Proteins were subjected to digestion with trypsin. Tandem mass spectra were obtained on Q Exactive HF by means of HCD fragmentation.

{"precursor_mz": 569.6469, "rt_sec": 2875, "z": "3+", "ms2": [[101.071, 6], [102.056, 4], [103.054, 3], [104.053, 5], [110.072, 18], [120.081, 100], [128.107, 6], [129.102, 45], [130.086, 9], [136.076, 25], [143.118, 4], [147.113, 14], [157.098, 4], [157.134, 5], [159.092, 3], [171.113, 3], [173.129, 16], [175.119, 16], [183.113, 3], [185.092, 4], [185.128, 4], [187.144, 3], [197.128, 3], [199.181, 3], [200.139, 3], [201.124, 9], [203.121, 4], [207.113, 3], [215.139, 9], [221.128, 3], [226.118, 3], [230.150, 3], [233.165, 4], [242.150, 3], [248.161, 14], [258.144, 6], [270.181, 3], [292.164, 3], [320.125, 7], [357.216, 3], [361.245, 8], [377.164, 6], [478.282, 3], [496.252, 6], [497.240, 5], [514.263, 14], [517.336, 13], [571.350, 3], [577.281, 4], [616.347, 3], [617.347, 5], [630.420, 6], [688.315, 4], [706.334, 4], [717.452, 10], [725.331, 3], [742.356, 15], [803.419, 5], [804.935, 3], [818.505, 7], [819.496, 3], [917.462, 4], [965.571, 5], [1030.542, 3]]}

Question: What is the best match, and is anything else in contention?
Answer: KNPSSPMFTSLGVITK 99%

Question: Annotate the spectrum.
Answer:
104.053: M immonium
120.081: F immonium
129.102: y1-H2O
130.086: y1-NH3
143.118: LG-CO internal
147.113: y1
157.098: GV internal
171.113: LG internal
173.129: SL-CO internal
183.113: SL-H2O internal
185.092: PS internal
187.144: IT-CO internal
197.128: IT-H2O internal
201.124: SL internal
215.139: IT internal
226.118: b2-NH3
230.150: y2-H2O
248.161: y2
258.144: SLG internal
270.181: LGV internal
357.216: SLGV internal
361.245: y3
496.252: b5-H2O
497.240: b5-NH3
514.263: b5
517.336: y5
630.420: y6
717.452: y7
725.331: b7-NH3
742.356: b7
818.505: y8
965.571: y9

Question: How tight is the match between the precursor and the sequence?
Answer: Compared with the calculated m/z (569.6430), the error amounts to +6.8 ppm.

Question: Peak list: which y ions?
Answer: y1, y2, y3, y5, y6, y7, y8 and y9.